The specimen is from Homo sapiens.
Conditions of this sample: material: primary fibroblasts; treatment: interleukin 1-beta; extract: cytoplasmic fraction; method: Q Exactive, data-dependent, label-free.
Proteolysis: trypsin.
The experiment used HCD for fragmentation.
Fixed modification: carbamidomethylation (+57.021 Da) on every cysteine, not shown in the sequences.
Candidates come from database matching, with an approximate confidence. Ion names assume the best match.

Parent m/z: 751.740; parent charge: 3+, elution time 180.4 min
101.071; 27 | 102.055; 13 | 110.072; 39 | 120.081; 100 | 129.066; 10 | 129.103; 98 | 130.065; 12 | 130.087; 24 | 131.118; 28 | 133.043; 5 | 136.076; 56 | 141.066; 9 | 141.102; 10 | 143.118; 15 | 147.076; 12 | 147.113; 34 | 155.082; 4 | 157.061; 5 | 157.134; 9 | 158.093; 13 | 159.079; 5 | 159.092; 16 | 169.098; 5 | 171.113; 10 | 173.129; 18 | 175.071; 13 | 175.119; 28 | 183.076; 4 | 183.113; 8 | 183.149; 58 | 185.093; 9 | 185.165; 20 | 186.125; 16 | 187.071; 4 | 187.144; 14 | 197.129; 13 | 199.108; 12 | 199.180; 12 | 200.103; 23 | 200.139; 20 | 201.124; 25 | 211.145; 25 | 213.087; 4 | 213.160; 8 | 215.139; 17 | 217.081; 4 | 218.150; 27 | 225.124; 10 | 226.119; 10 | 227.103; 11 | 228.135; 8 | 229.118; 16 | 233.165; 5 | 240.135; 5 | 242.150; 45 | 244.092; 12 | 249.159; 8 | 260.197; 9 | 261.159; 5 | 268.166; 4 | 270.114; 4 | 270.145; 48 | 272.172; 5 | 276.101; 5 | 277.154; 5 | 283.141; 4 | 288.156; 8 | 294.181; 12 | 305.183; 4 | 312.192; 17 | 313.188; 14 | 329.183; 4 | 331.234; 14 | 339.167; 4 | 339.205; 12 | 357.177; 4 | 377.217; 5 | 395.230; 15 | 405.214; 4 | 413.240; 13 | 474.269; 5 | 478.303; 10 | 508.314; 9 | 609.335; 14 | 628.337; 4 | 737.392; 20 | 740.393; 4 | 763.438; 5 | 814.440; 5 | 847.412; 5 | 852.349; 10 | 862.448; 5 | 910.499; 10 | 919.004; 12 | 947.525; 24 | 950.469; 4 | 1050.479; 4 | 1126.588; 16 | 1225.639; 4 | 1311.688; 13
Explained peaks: y1 +K 147.113, y2 +A 218.150, y3 +L 331.234, y4 +F 478.303, y7 +GEV 763.438, y8 +F 910.499, y10 +SE 1126.588, y12 +GK 1311.688, y17^2+ 919.004, b2 +SS 175.071, b3 +L 288.156, y1-H2O 129.103, y1-NH3 130.087, y2-H2O 200.139, y2-NH3 201.124, b2-H2O 157.061, b3-H2O 270.145, a2 147.076, int(PIT-H2O) 294.181, int(PIT) 312.192, int(PITT) 413.240, imm E 102.055, imm F 120.081
Best hit: SSLQ(+0.98)PITTLGKSEFGEVFLAK, 0.85; SSLQPITTLGKSEFGEVFLAK via the M+1 peak, 0.15
Modifications: deamidation on Q4
Measured neutral mass: 2252.198 Da
Order taken from the database: P5-L9, G10-K11, S12-E13, G15-V17